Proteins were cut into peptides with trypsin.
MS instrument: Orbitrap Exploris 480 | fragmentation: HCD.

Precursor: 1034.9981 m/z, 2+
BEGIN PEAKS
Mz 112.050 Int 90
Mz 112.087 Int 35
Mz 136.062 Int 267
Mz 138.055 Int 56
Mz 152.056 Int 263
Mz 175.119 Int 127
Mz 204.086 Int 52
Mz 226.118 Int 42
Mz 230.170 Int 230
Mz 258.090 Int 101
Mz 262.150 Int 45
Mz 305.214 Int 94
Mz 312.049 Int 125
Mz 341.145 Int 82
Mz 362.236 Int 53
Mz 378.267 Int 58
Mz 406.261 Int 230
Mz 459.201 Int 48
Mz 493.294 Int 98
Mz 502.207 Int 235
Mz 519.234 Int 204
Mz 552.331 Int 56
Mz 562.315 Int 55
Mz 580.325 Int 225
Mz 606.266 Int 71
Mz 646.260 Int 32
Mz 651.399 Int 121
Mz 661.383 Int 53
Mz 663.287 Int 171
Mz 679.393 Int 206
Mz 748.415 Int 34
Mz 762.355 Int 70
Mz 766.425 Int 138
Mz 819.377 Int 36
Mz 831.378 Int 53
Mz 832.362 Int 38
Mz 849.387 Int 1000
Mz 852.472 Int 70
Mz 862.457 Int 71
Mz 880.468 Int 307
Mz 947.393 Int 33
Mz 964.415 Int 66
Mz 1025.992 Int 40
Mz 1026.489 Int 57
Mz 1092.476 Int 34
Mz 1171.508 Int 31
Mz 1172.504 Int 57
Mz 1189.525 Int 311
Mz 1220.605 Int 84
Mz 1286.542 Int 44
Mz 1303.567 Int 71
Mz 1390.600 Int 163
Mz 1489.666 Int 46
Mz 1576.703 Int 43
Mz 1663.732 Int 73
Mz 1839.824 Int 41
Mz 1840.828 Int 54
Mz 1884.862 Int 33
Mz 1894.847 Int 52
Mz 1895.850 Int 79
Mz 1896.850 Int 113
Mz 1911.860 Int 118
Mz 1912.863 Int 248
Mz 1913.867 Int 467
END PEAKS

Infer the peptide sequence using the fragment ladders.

For precursor m/z 1034.9981 and charge 2+: neutral mass 2067.982 Da.

For the y series, read from the C-terminus and start from water plus a proton (19.018):
y1 175.119: +156.101 = R
y2 262.150: +87.031 = S
y4 519.234: +257.084 = a gap that could be C(+57.02) + P, or E + Q
y5 606.266: +87.032 = S
y6 663.287: +57.021 = G
y7 762.355: +99.068 = V
y8 849.387: +87.032 = S
y9 964.415: +115.028 = D
y10 1092.476: +128.061 = Q
y11 1189.525: +97.049 = P
y12 1303.567: +114.042 = N
y13 1390.600: +87.033 = S
y14 1489.666: +99.066 = V
y15 1576.703: +87.037 = S
y16 1663.732: +87.029 = S
End of the y ladder to MH+: 405.26 = T with the terminal +304.21

b ladder from the N-terminus, baseline proton = 1.007:
b1 406.261: +405.254 = T with the terminal +304.21
b2 493.294: +87.033 = S
b3 580.325: +87.031 = S
b4 679.393: +99.068 = V
b5 766.425: +87.032 = S
b6 880.468: +114.043 = N
b(n) 1220.605: +340.137 = a stretch that the mass alone does not identify

Together the steps give [TMTpro]-TSSVSNPQDSVGS[gap 257.084]SR, with each open stretch written as its mass.

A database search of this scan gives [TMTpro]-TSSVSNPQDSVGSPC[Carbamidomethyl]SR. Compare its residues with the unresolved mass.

- PC[Carbamidomethyl]: calculated 257.083, observed 257.084
Its calculated mass is 2067.982 Da, and the precursor gives 2067.982.

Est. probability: 99%
Peaks accounted for: 112.087: imm(R-NH3) | 175.119: y1 | 226.118: int PQ | 258.090: int PC[Carbamidomethyl] | 262.150: y2 | 305.214: intact tag | 341.145: int PQD | 378.267: a1 | 406.261: b1 | 493.294: b2 | 502.207: y4-NH3 | 519.234: y4 | 552.331: a3 | 562.315: b3-H2O | 580.325: b3 | 606.266: y5 | 646.260: y6-NH3 | 651.399: a4 | 661.383: b4-H2O | 663.287: y6 | 679.393: b4 | 748.415: b5-H2O | 762.355: y7 | 766.425: b5 | 831.378: y8-H2O | 832.362: y16++ | 849.387: y8 | 852.472: a6 | 862.457: b6-H2O | 880.468: b6 | 947.393: y9-NH3 | 964.415: y9 | 1025.992: parent-H2O++ | 1026.489: parent-NH3++ | 1092.476: y10 | 1171.508: y11-H2O | 1172.504: y11-NH3 | 1189.525: y11 | 1220.605: b9 | 1286.542: y12-NH3 | 1303.567: y12 | 1390.600: y13 | 1489.666: y14 | 1576.703: y15 | 1663.732: y16